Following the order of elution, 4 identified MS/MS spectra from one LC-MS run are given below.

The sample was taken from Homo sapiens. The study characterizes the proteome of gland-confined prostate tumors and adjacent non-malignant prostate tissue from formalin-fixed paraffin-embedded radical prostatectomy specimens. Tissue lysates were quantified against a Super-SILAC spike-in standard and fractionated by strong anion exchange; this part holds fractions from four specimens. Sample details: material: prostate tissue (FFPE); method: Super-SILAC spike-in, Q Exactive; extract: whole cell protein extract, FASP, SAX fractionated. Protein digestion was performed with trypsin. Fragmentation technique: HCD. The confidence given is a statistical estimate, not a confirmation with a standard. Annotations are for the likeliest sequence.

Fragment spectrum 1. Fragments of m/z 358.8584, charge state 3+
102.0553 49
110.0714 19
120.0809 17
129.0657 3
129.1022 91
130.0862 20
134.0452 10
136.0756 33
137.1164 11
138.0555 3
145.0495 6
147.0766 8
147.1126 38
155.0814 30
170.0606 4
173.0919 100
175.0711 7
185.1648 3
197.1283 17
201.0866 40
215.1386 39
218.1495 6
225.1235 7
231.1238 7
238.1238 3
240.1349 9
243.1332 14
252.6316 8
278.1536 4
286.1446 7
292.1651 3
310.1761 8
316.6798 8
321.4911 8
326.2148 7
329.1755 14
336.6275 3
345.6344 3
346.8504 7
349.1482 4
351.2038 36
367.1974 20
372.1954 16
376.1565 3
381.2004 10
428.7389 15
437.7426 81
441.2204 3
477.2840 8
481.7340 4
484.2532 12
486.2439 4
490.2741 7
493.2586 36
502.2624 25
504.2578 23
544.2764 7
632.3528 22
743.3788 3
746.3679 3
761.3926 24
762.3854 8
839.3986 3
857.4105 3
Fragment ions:
y1 147.11
y2 310.18
y3 367.20
y4 504.26
y4++ 252.63
y5 632.35
y5++ 316.68
y6 761.39
y6++ 381.20
y7++ 437.74
y8++ 502.26
b2 201.09
y1-H2O 129.10
y1-NH3 130.09
y2-H2O 292.17
y2-NH3++ 147.08
y4-H2O 486.24
y6-H2O 743.38
y6-H2O++ 372.20
y7-H2O++ 428.74
y8-H2O++ 493.26
a2 173.09
internal EL-CO 215.14
internal EL-H2O 225.12
internal EL 243.13
immonium E 102.06
immonium H 110.07
immonium Y 136.08
Top hit: AELEKHGYK
Certainty: 0.99
Protein match: 26S proteasome complex subunit SEM1 (SEM1, P60896)
Stretches of unproven order: none

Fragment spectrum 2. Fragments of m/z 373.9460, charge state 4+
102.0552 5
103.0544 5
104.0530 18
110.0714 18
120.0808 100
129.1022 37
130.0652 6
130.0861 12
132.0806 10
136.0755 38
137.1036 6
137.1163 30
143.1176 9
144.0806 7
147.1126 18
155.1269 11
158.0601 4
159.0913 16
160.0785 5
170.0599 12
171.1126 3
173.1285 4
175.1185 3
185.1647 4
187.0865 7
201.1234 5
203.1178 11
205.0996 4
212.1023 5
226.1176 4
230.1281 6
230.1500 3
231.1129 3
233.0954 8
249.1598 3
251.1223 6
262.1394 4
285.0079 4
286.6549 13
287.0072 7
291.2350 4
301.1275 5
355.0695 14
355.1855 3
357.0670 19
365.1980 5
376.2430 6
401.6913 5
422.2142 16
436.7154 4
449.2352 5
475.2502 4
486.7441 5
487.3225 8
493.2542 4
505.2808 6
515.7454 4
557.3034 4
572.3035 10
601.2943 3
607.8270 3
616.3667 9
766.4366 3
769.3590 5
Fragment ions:
y1 147.11
y2 262.14
y4 475.25
y5 572.30
y5++ 286.65
y6++ 355.19
y7++ 436.72
y8++ 493.25
y9++ 557.30
y10++ 607.83
y11+++ 449.24
y1-H2O 129.10
y1-NH3 130.09
a2 251.12
internal MT-CO 205.10
internal PN 212.10
internal TK 230.15
internal MT 233.10
internal YH 301.13
immonium M 104.05
immonium H 110.07
immonium F 120.08
immonium Y 136.08
Top hit: FMTKIYHPNVDK
Certainty: 0.99
Stretches of unproven order: N9-V10

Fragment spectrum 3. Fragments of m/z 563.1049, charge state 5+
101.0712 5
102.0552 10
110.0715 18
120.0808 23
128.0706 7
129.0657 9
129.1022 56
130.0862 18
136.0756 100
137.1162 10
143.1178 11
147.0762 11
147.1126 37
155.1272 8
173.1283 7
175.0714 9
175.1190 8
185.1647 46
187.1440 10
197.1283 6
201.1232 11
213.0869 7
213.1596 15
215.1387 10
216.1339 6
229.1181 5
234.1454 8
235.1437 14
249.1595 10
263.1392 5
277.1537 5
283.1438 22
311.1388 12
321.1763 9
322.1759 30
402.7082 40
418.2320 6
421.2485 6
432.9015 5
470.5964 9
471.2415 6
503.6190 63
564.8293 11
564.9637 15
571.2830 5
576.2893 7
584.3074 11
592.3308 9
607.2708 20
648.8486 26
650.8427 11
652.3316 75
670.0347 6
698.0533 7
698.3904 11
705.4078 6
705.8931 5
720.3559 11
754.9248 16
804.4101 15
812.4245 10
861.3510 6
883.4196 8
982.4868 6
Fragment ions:
y1 147.11
y2 234.15
y3 321.18
y6 592.33
y8 804.41
y8++ 402.71
y9++ 471.24
y12++ 648.85
y12+++ 432.90
y13+++ 470.60
y14++ 754.92
y14+++ 503.62
b10++ 652.33
b16+++ 670.03
y1-H2O 129.10
y1-NH3 130.09
y2-H2O 216.13
y11-NH3++ 576.29
a1 143.12
internal SS-CO 147.08
internal SI-CO 173.13
internal SS 175.07
internal VL-CO 185.16
internal SI 201.12
internal PD 213.09
internal VL 213.16
internal YV-CO 235.14
internal IY-CO 249.16
internal YV 263.14
internal IY 277.15
immonium Q 101.07
immonium E 102.06
immonium H 110.07
immonium Y 136.08
Top hit: [Acetyl]-KESYSIYVYKVLKQVHPDTGISSK
Certainty: 0.90
Stretches of unproven order: K1-K10, K13-V15, P17-D18, T19-I21

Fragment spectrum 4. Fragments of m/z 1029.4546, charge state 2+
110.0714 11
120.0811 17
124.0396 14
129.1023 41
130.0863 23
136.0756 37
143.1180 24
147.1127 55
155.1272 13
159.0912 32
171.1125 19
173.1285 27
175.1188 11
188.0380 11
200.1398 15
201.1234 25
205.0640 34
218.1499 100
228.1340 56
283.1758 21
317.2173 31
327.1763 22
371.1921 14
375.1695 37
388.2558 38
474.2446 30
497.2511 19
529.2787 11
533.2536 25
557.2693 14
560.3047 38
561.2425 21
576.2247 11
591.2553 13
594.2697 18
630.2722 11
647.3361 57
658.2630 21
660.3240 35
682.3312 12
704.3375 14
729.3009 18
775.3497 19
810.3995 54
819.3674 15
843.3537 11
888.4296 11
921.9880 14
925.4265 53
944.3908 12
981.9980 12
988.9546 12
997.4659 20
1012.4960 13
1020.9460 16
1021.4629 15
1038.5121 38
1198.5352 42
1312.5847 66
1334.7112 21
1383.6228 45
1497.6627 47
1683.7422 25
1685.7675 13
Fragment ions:
y1 147.11
y2 218.15
y3 317.22
y4 388.26
y6 560.30
y7 647.34
y8 810.40
y9 925.43
y10 1038.51
y11 1198.54
y12 1312.58
y13 1383.62
y14 1497.66
y15 1683.74
b2 171.11
b3 228.13
b4 375.17
y1-H2O 129.10
y1-NH3 130.09
y2-NH3 201.12
y11-NH3++ 591.26
b5-CH4SO 497.25
b6-NH3 658.26
b7-CH4SO 682.33
b7-NH3 729.30
a2 143.12
a3 200.14
parent-NH3++ 1020.95
internal GM[Oxidation] 205.06
immonium Y 136.08
immonium W 159.09
Top hit: GIGM[Oxidation]WNANC[Carbamidomethyl]LDYSGDAVAK
Certainty: 0.99
Protein match: Di-N-acetylchitobiase (CTBS, Q01459)
Stretches of unproven order: G1-I2, G14-D15